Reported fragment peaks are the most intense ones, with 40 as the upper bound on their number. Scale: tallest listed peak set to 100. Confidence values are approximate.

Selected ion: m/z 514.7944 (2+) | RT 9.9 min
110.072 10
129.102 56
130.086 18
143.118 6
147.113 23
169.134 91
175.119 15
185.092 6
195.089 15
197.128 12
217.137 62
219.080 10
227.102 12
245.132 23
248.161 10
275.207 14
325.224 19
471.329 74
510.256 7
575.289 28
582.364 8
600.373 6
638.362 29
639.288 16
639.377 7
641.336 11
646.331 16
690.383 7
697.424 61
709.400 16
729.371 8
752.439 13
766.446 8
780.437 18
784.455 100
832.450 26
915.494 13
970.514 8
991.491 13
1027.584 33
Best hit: LMSPEPVKK
Assignment confidence: 0.99
Formula: C46H81N11O13S; Calculated mass: 1027.5736 Da; Precursor mass error: +0.6 ppm; Share of listed intensity explained: 66%; Bond coverage: 7 of 8; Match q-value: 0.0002; Protein's organism: Apis mellifera; Order not fixed by the main ion series: P6-V7
Identified fragments: 147.113 is y1, 275.207 is y2, 471.329 is y4, 600.373 is y5, 697.424 is y6, 784.455 is y7, 915.494 is y8, 245.132 is b2, 129.102 is y1-H2O, 130.086 is y1-NH3, 582.364 is y5-H2O, 766.446 is y7-H2O, 217.137 is a2, 169.134 is int. PV-CO, 185.092 is int. SP, 197.128 is int. PV, 219.080 is int. MS, 227.102 is int. PE, 325.224 is int. PVK

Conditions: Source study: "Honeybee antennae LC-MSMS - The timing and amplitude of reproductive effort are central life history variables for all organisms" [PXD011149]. Species: Apis mellifera. Digestion was done with trypsin. Instrument used: Q Exactive.